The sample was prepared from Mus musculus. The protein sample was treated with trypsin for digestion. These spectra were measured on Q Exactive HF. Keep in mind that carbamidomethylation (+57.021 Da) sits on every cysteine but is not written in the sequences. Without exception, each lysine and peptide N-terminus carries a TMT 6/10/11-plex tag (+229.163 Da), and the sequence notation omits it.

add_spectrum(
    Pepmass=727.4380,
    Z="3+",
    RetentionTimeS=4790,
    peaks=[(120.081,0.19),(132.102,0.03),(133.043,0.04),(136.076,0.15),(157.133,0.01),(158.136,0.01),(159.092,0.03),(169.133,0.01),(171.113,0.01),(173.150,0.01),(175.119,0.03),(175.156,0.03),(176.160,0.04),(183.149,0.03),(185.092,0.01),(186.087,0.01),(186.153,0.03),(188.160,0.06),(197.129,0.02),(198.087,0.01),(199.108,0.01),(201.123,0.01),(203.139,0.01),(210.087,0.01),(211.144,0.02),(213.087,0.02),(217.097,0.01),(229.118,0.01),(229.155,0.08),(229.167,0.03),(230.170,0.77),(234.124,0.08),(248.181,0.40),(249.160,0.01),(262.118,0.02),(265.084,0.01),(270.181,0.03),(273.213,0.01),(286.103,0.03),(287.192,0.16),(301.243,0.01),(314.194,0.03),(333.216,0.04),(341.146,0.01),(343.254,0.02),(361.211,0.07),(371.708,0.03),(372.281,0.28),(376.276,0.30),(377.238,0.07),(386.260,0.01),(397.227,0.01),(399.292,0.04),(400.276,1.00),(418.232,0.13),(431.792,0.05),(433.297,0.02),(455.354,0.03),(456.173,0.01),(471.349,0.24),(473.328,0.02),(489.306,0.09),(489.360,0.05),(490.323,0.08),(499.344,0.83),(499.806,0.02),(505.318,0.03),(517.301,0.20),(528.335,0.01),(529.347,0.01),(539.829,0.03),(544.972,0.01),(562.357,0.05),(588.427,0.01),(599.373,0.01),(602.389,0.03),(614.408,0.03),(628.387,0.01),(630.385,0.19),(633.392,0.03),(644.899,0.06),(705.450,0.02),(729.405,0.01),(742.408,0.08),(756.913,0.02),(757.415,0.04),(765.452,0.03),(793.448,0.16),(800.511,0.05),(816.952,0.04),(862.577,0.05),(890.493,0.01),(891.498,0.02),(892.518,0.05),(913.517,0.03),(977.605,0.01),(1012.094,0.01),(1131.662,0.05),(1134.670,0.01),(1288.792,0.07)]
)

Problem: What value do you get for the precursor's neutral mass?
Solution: The value is 2179.292 Da, the product of (m/z − 1.00728) and 3.

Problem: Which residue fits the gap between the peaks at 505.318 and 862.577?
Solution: Delta = 357.259; match: lysine (K) with a TMT 6/10/11-plex tag (residue mass 357.258).

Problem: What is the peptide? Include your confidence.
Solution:
#1 MGVIYVPLTDKEK [99%]

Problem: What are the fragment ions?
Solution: 136.076 Y immonium, 230.170 tag ion, 270.181 internal-GVI, 333.216 a1, 361.211 b1, 376.276 y1, 418.232 b2, 431.792 y3^2, 489.306 y4^2, 505.318 y2, 517.301 b3, 539.829 y5^2, 602.389 a4, 630.385 b4, 644.899 y7^2, 765.452 a5, 793.448 b5, 862.577 y3, 892.518 b6, 913.517 internal-PLTDKE, 977.605 y4, 1288.792 y7

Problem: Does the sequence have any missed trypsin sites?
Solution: Missed cleavage count: 1; located after K11.

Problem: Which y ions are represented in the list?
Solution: y1, y2, y3, y4, y5 and y7.

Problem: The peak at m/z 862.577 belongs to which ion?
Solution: Ion y3 is the peak at m/z 862.577: the last 3 residues (KEK), charge 1+.

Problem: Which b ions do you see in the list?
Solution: b1, b2, b3, b4, b5 and b6.